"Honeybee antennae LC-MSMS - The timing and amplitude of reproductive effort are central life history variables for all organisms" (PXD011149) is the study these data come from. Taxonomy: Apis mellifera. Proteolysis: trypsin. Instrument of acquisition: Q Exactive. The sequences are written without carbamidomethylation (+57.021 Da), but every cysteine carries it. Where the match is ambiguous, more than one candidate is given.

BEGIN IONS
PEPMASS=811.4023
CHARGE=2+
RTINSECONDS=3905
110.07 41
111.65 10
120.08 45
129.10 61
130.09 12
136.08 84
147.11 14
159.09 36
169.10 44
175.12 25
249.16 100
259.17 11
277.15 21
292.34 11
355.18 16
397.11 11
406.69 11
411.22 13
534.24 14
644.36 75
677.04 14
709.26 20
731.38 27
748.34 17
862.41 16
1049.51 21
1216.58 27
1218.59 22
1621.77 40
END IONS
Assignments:
ion	m/z
y1 +K	147.11
y6	644.36
y7 +S	731.38
y11	1216.58
b2 +IY	277.15
y1-H2O	129.10
y1-NH3	130.09
a2	249.16
int. PA	169.10
int. PAW	355.18
int. PEAL	411.22
immonium Y	136.08
immonium W	159.09
Likeliest peptide: IYEPAWMSPEALSK - very likely
Mods: none
Molecular formula: C75H112N16O22S
Mass error: +2.6 ppm
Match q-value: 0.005
From protein: Integrin-linked protein kinase homolog pat-4 (413354, A0A7M7GYY7)
Location: 348-361
Order taken from the database: I1-Y2, P4-M7, P9-S13